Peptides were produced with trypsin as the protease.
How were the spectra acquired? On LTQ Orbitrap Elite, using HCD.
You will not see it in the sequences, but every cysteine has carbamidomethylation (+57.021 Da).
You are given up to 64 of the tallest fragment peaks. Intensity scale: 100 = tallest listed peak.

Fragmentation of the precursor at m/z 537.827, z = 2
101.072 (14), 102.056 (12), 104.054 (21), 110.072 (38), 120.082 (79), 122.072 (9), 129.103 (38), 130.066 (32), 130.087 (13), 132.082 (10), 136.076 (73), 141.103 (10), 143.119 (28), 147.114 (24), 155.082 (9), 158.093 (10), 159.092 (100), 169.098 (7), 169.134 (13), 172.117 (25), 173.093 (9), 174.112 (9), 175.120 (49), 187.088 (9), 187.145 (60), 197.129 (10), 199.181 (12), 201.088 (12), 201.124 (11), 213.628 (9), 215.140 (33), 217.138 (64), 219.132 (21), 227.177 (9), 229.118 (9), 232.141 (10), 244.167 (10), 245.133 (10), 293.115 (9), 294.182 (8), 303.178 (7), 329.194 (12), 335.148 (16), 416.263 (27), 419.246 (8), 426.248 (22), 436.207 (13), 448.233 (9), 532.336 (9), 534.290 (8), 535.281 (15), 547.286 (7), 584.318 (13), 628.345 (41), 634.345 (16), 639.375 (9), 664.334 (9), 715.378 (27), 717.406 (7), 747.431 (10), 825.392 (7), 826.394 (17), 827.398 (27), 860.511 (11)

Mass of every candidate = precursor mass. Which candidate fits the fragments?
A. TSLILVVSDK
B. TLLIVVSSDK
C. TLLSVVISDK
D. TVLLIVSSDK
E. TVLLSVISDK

Which one? B, TLLIVVSSDK. The b and y ion matches total 2 for A, 7 for B, 4 for C, 4 for D and 2 for E.

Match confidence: 0.99
Peak labels: 147.114 y1+, 436.207 y4+, 535.281 y5+, 634.345 y6+, 747.431 y7+, 860.511 y8+, 215.140 b2+, 129.103 y1-H2O+, 130.087 y1-NH3+, 197.129 b2-H2O+, 187.145 a2+